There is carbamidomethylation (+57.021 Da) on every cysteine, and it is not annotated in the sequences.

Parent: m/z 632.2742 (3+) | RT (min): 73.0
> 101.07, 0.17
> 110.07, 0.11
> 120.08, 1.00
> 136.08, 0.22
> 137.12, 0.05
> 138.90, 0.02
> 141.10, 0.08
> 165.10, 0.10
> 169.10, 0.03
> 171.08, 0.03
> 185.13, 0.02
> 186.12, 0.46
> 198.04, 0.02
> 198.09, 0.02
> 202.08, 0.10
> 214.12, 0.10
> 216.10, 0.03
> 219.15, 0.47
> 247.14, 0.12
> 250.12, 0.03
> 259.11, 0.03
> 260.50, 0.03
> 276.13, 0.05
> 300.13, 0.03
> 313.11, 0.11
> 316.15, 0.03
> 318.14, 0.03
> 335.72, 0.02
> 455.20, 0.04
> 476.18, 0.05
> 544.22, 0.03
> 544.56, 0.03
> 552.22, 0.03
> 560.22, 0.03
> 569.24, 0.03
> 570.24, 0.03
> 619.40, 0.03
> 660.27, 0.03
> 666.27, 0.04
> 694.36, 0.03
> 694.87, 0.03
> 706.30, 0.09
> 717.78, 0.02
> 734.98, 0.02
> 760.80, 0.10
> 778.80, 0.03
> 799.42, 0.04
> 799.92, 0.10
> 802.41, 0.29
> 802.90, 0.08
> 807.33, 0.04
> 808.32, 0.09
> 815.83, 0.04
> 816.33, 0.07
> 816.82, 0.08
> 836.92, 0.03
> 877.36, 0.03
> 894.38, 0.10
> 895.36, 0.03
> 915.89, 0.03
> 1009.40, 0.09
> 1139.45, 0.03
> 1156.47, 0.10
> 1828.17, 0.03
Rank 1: VFQSNYFDSTHNHQNG, 0.99
Modified residues: none | Monoisotopic mass: 1893.8030 Da | Precursor mass error: -1.2 ppm | Share of listed intensity explained: 57% | Backbone bonds with an ion: 10 of 15 | Observed mass: 1893.801 Da | Stretches of unproven order: V1-F2, S4-N5, S9-T10, Q14-G16
Peak annotations:
> 101.07, 0.17 immonium Q
> 110.07, 0.11 immonium H
> 120.08, 1.00 immonium F
> 136.08, 0.22 immonium Y
> 137.12, 0.05 unassigned
> 138.90, 0.02 unassigned
> 141.10, 0.08 unassigned
> 165.10, 0.10 unassigned
> 169.10, 0.03 unassigned
> 171.08, 0.03 unassigned
> 185.13, 0.02 unassigned
> 186.12, 0.46 unassigned
> 198.04, 0.02 unassigned
> 198.09, 0.02 unassigned
> 202.08, 0.10 int SN
> 214.12, 0.10 unassigned
> 216.10, 0.03 int QS
> 219.15, 0.47 a2
> 247.14, 0.12 b2
> 250.12, 0.03 unassigned
> 259.11, 0.03 unassigned
> 260.50, 0.03 unassigned
> 276.13, 0.05 int FQ
> 300.13, 0.03 y3-H2O
> 313.11, 0.11 unassigned
> 316.15, 0.03 unassigned
> 318.14, 0.03 y3
> 335.72, 0.02 unassigned
> 455.20, 0.04 y4
> 476.18, 0.05 unassigned
> 544.22, 0.03 unassigned
> 544.56, 0.03 unassigned
> 552.22, 0.03 y5-NH3
> 560.22, 0.03 unassigned
> 569.24, 0.03 y5
> 570.24, 0.03 unassigned
> 619.40, 0.03 unassigned
> 660.27, 0.03 y11^2+
> 666.27, 0.04 unassigned
> 694.36, 0.03 unassigned
> 694.87, 0.03 unassigned
> 706.30, 0.09 y6
> 717.78, 0.02 unassigned
> 734.98, 0.02 unassigned
> 760.80, 0.10 y13^2+
> 778.80, 0.03 unassigned
> 799.42, 0.04 unassigned
> 799.92, 0.10 unassigned
> 802.41, 0.29 unassigned
> 802.90, 0.08 unassigned
> 807.33, 0.04 unassigned
> 808.32, 0.09 unassigned
> 815.83, 0.04 y14-H2O^2+
> 816.33, 0.07 y14-NH3^2+
> 816.82, 0.08 unassigned
> 836.92, 0.03 unassigned
> 877.36, 0.03 y8-NH3
> 894.38, 0.10 y8
> 895.36, 0.03 unassigned
> 915.89, 0.03 unassigned
> 1009.40, 0.09 y9
> 1139.45, 0.03 y10-NH3
> 1156.47, 0.10 y10
> 1828.17, 0.03 unassigned

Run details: Sampled organism(s): Homo sapiens. Ion dissociation was performed by HCD.